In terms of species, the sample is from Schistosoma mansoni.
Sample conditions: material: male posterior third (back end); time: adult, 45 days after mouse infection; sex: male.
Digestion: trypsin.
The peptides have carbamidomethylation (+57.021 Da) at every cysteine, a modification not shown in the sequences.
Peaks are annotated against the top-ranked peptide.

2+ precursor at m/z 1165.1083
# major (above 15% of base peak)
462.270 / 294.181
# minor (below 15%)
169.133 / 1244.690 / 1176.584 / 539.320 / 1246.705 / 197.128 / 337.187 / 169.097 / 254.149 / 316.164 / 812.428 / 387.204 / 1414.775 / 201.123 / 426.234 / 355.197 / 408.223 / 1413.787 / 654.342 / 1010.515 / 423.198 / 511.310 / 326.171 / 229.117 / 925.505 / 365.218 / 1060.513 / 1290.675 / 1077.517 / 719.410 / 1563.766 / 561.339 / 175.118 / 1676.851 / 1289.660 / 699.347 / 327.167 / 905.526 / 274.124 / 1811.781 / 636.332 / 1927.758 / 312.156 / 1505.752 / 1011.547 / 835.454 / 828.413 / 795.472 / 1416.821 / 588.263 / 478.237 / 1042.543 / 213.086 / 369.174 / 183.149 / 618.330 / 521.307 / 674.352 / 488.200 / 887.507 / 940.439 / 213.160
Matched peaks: [(169.097, "int PA"), (169.133, "int PV-CO"), (197.128, "int PV"), (201.123, "a2"), (213.160, "int IV"), (229.117, "b2"), (254.149, "int PVG"), (274.124, "int LC"), (294.181, "y2"), (316.164, "int PAF"), (326.171, "b3"), (355.197, "int PVGT"), (365.218, "y3"), (387.204, "int LCI"), (426.234, "int PVGTA"), (462.270, "y4"), (539.320, "int PVGTAL"), (561.339, "y5"), (636.332, "b7-H2O"), (654.342, "b7"), (719.410, "y7"), (1042.543, "y20-NH3++"), (1077.517, "y10"), (1176.584, "y11"), (1289.660, "y12")]
Match: DIPVGTALCIIVQDDSAVPAFK
ID confidence: 99%
Mods: only the fixed ones | Calculated mass: 2328.2035 Da | Precursor mass error: -0.6 ppm | Bonds covered: 11 of 21 | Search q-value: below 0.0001 | Precursor neutral mass: 2328.202 Da